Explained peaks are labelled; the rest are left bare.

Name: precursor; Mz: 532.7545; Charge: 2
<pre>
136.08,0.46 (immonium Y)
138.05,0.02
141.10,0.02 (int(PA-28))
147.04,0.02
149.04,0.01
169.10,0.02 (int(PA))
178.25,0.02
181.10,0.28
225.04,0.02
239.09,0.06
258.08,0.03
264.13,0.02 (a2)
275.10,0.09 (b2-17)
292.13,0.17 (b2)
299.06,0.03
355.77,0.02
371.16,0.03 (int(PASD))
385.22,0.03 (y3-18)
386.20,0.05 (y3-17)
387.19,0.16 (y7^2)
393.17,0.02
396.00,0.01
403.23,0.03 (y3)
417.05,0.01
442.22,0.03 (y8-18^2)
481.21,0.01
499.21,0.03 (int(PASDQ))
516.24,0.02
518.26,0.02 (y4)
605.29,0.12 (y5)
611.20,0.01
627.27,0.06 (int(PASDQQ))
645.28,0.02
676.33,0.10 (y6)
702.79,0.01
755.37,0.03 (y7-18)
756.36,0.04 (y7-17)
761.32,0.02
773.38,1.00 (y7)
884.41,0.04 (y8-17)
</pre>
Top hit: YQPASDQQK
Match probability: 99%
Calculated monoisotopic mass: 1063.4934 Da | Bonds covered: 5 of 8 | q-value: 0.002 | Specificity: one end was not made by the enzyme

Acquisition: Sample origin: Streptococcus pneumoniae. Sample conditions: strain: CCUG 17113; material: intact cells (surface-shaved peptides); medium: Columbia agar with 5% horse blood; time: 18 h (stationary phase); extract: trypsin surface shaving; method: Orbitrap Fusion Lumos, DDA. The digest was prepared with trypsin.